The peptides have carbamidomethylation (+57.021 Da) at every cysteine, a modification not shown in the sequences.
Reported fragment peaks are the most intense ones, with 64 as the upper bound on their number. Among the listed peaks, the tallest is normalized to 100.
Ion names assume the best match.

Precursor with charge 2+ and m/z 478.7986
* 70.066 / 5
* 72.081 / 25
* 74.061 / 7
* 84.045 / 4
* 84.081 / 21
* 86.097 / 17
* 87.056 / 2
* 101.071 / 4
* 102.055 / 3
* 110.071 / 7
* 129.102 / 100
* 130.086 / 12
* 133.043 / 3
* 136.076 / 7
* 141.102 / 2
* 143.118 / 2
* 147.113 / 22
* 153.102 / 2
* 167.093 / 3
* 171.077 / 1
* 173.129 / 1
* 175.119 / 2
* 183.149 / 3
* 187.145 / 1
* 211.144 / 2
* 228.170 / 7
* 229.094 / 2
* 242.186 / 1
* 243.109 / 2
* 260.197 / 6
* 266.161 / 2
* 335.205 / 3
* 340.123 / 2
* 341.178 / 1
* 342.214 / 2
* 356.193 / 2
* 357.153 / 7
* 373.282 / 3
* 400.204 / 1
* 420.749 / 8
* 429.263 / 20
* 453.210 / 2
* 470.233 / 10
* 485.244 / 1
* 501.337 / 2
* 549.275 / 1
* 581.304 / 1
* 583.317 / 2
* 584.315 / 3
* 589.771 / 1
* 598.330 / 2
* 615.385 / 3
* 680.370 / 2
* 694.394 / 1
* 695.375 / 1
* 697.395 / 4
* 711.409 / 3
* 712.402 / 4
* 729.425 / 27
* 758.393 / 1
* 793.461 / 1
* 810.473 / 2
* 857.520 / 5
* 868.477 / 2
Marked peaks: 147.113 = y1 | 260.197 = y2 | 373.282 = y3 | 501.337 = y4 | 615.385 = y5 | 729.425 = y6 | 857.520 = y7 | 429.263 = y7 2+ | 228.170 = b2 | 342.214 = b3 | 584.315 = b5 | 697.395 = b6 | 129.102 = y1-H2O | 130.086 = y1-NH3 | 242.186 = y2-H2O | 712.402 = y6-NH3 | 420.749 = y7-NH3 2+ | 211.144 = b2-NH3 | 680.370 = b6-NH3 | 793.461 = b7-NH3 | 229.094 = int(NN) | 243.109 = int(NQ) | 356.193 = int(NQL) | 357.153 = int(NNQ) | 470.233 = int(NNQL) | 485.244 = int(KNNQ) | 72.081 = imm(V) | 84.045 = imm(Q-NH3) | 84.081 = imm(K-NH3) | 86.097 = imm(L/I) | 87.056 = imm(N) | 101.071 = imm(Q)
Peptide: VKNNQLIK
Match confidence: 99%
Error: +1.2 ppm
Explained intensity: 81%
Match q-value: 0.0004
From protein: Xaa-Pro aminopeptidase 3 (XPNPEP3, Q9NQH7)
Neutral mass: 955.583 Da
Specificity: one end was not made by the enzyme

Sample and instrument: The sample comes from Homo sapiens. Experimental condition: strain: HepG2; material: cell lysate; genotype: stable expression of FLAG-tagged CAD; treatment: pull-down with bait FLAG-CAD; extract: anti-FLAG M2 affinity purification, on-bead tryptic digest. Digestion of the proteins employed trypsin. Which instrument and fragmentation? Q Exactive and HCD.